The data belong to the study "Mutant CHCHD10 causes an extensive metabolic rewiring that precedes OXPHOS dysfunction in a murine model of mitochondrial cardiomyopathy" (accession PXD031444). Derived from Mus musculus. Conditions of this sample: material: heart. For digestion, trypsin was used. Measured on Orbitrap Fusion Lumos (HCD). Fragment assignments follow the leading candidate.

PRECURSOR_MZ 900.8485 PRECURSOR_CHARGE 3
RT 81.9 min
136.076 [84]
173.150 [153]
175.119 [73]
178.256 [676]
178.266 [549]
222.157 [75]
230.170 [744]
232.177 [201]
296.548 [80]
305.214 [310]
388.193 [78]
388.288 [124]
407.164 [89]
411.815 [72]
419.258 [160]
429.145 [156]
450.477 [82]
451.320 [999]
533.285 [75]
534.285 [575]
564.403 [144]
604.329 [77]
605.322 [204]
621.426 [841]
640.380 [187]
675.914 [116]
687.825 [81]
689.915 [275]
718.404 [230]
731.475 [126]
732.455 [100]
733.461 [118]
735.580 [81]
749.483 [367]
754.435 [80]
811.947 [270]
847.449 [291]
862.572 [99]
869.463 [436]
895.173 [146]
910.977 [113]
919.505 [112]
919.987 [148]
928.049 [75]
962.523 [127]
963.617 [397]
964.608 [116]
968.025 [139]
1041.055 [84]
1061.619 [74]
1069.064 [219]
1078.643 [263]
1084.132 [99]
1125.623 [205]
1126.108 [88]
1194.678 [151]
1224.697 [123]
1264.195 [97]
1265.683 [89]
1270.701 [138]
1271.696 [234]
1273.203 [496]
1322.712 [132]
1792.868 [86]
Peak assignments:
451.32 y1
621.43 y3
534.29 b2
869.46 b10++
963.62 y6
749.48 y4
305.21 cleaved tag
847.45 b5
689.92 b7++
811.95 b9++
1078.64 y7
718.40 b4
1069.06 b14++
605.32 b3
640.38 b6++
419.26 b1
919.99 b11++
895.17 prec-NH3+++
564.40 y2
1322.71 y9
731.48 y4-H2O
910.98 b11-H2O++
732.46 y4-NH3
1084.13 y14++
862.57 y5
754.44 b8++
1061.62 y7-NH3
Sequence: (tmtpro)-NDALEK(tmtpro)VEDDTLQGLK(tmtpro)
Est. probability: 99%
Lower-ranked matches: nothing close
Mods: a TMTpro tag on the N-terminus, a TMTpro tag on K6 and a TMTpro tag on K16 | Error: +2.7 ppm | Cleavages seen: 15 of 15 | Source protein: Very long-chain specific acyl-CoA dehydrogenase, mitochondrial (Acadvl, P50544) | Residues the ladder does not order: none